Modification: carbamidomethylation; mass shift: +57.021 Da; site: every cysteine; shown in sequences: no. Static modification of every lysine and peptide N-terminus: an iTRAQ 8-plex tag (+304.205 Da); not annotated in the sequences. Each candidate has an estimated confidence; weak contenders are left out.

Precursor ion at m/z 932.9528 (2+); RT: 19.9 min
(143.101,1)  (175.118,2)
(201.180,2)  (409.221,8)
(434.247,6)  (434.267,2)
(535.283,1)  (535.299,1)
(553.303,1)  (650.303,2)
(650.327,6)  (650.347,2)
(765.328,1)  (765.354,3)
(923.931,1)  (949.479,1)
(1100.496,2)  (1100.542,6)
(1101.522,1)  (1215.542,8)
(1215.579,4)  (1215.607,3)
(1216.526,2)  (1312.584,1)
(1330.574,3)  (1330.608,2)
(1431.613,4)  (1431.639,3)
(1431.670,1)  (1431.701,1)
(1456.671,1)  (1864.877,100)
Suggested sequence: ETN(+0.98)DAIASAYDAYR (99%)
Chemical formula: C73[13C]7H121N20[15N]O30 | Mass error: +6.3 ppm | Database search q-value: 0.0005 | Organism: Arachis hypogaea | Precursor neutral mass: 1863.891 Da
Annotated peaks: 1864.877 p, 409.221 y3, 434.247 b1, 1100.542 y10, 650.327 b3, 1215.579 y11, 1431.639 y13, 765.354 b4, 175.118 y1, 1330.608 y12, 949.479 b6, 923.931 p-18(2+), 535.299 b2, 1456.671 b11, 1312.584 y12-18

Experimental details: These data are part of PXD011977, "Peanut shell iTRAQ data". Sample source (organism): Arachis hypogaea. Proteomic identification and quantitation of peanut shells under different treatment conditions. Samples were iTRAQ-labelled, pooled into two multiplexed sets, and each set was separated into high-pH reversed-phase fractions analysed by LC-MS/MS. Sample details: run type: fraction series; material: shell; extract: high-pH reversed-phase peptide fraction; itraq channels: mixed treatment conditions. The proteins had been digested by trypsin. These spectra were measured on TripleTOF 5600.